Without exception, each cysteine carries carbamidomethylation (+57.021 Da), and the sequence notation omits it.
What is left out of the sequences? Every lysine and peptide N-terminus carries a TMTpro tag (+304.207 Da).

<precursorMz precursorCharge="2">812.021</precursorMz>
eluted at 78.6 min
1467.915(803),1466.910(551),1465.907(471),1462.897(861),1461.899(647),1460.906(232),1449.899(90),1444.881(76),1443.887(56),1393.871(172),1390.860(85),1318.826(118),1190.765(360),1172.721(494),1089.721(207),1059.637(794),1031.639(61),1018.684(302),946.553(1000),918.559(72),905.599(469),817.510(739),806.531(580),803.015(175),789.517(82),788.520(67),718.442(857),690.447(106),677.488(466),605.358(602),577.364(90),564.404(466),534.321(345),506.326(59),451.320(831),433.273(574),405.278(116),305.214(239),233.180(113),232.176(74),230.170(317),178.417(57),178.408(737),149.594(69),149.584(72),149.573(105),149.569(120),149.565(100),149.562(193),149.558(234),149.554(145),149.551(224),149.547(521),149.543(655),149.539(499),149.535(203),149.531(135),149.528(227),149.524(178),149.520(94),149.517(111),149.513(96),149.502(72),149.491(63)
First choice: QTALVELLK
Certainty: very high
Modifications: only the fixed ones
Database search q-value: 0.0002
Organism: Bos taurus
Measured neutral mass: 1622.027 Da
Fragment annotation: 451.320 y1 +K | 564.404 y2 +L | 677.488 y3 +L | 806.531 y4 +E | 905.599 y5 +V | 1018.684 y6 +L | 1089.721 y7 +A | 1190.765 y8 +T | 433.273 b1 +Q | 534.321 b2 +T | 605.358 b3 +A | 718.442 b4 +L | 817.510 b5 +V | 946.553 b6 +E | 1059.637 b7 +L | 1172.721 b8 +L | 788.520 y4-18 | 405.278 a1 | 506.326 a2 | 577.364 a3 | 690.447 a4 | 789.517 a5 | 918.559 a6 | 1031.639 a7 | 803.015 parent-18(2+) | 305.214 cleaved tag

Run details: This sample is of Homo sapiens origin. Experimental condition: strain: HCT116; material: cell lysate; extract: soluble fraction after 48-58 °C heat gradient; multiplexed treatments: water control, O-acetyl-ADP-ribose, ADP-ribose, nicotinamide, NAD, AMP (1 mM each). Digestion was done with trypsin. Mass spectrometer Orbitrap Fusion Lumos, fragmentation HCD.